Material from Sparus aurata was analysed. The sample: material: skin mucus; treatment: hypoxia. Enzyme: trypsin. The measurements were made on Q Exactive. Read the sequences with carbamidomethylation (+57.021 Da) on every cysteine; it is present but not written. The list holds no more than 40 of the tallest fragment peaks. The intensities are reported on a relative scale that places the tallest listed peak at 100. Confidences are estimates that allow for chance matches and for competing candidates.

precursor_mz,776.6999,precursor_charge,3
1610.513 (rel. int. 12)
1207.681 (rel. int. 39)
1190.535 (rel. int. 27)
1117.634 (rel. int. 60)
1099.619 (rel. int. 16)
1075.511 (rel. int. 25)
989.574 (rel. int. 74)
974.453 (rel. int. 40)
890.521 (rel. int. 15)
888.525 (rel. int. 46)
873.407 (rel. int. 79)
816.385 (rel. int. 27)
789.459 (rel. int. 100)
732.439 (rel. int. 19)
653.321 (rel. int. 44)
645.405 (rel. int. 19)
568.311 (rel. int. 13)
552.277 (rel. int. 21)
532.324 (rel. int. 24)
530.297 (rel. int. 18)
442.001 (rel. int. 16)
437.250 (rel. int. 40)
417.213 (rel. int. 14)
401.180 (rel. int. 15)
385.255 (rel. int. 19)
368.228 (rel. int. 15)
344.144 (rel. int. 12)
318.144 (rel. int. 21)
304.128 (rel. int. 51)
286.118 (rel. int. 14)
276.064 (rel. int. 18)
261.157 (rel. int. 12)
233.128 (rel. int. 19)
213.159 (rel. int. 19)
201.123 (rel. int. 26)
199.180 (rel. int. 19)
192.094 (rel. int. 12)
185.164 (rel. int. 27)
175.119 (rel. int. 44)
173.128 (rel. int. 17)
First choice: VLGPYTFSICDTTGYTDYVR
Probability: 0.99
Modified residues: only the fixed ones
Chemical formula: C105H154N24O34S
Calculated monoisotopic mass: 2327.0780 Da
Precursor mass error: -0.1 ppm
Cleavages seen: 11 of 19
Source protein: E1 ubiquitin-activating enzyme (uba1, A0A671UQN0)
Residues: 302-321
Organism: Sparus aurata
Observed mass: 2327.078 Da
Residues the ladder does not order: V1-L2, G3-Y5, T6-C10, Y18-V19
Marked peaks:
1610.513 (rel. int. 12) <unassigned>
1207.681 (rel. int. 39) <unassigned>
1190.535 (rel. int. 27) <y10+>
1117.634 (rel. int. 60) <unassigned>
1099.619 (rel. int. 16) <unassigned>
1075.511 (rel. int. 25) <y9+>
989.574 (rel. int. 74) <unassigned>
974.453 (rel. int. 40) <y8+>
890.521 (rel. int. 15) <unassigned>
888.525 (rel. int. 46) <unassigned>
873.407 (rel. int. 79) <y7+>
816.385 (rel. int. 27) <y6+>
789.459 (rel. int. 100) <unassigned>
732.439 (rel. int. 19) <unassigned>
653.321 (rel. int. 44) <y5+>
645.405 (rel. int. 19) <unassigned>
568.311 (rel. int. 13) <unassigned>
552.277 (rel. int. 21) <y4+>
532.324 (rel. int. 24) <unassigned>
530.297 (rel. int. 18) <b5+>
442.001 (rel. int. 16) <unassigned>
437.250 (rel. int. 40) <y3+>
417.213 (rel. int. 14) <unassigned>
401.180 (rel. int. 15) <unassigned>
385.255 (rel. int. 19) <unassigned>
368.228 (rel. int. 15) <unassigned>
344.144 (rel. int. 12) <unassigned>
318.144 (rel. int. 21) <int GPY>
304.128 (rel. int. 51) <unassigned>
286.118 (rel. int. 14) <unassigned>
276.064 (rel. int. 18) <unassigned>
261.157 (rel. int. 12) <unassigned>
233.128 (rel. int. 19) <unassigned>
213.159 (rel. int. 19) <b2+>
201.123 (rel. int. 26) <unassigned>
199.180 (rel. int. 19) <unassigned>
192.094 (rel. int. 12) <unassigned>
185.164 (rel. int. 27) <a2+>
175.119 (rel. int. 44) <y1+>
173.128 (rel. int. 17) <unassigned>